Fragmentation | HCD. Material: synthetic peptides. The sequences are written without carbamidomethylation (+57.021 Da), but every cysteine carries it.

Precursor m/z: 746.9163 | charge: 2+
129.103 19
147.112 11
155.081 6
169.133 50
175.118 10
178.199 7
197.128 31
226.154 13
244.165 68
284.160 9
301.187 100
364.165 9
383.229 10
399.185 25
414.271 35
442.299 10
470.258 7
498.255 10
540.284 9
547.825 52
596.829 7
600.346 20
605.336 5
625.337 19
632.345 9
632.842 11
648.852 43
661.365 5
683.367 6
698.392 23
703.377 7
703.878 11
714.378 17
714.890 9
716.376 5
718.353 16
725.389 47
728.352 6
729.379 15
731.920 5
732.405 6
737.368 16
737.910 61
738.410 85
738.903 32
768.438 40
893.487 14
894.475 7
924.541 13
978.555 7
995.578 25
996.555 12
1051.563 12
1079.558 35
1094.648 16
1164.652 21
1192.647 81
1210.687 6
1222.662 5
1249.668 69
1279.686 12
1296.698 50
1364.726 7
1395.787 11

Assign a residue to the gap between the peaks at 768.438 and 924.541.
The difference is 156.103, which corresponds to arginine (R), residue mass 156.101.

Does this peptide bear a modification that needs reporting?
None to report.

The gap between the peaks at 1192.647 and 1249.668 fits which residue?
With a residue mass of 57.021, glycine (G) matches the gap of 57.021.

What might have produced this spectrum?
PVSDVARPAWLGPK
How sure: 99%

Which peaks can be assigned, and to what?
y1 at 147.112; y2 at 244.165; y3 at 301.187; y4 at 414.271; y5 at 600.346; y7 at 768.438; y8 at 924.541; y9 at 995.578; y10 at 1094.648; y10++ at 547.825; y11++ at 605.336; y12 at 1296.698; y12++ at 648.852; y13 at 1395.787; y13++ at 698.392; b2 at 197.128; b3 at 284.160; b4 at 399.185; b5 at 498.255; b7 at 725.389; b9 at 893.487; b10 at 1079.558; b10++ at 540.284; b11 at 1192.647; b11++ at 596.829; b12 at 1249.668; b12++ at 625.337; y1-H2O at 129.103; y2-H2O at 226.154; y9-NH3 at 978.555; y12-NH3 at 1279.686; a2 at 169.133; a5 at 470.258; a10 at 1051.563; a11 at 1164.652; precursor-H2O++ at 737.910; precursor-NH3++ at 738.410; internal GP at 155.081

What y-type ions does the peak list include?
y1, y2, y3, y4, y5, y7, y8, y9, y10, y11, y12 and y13.

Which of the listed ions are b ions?
b2, b3, b4, b5, b7, b9, b10, b11 and b12.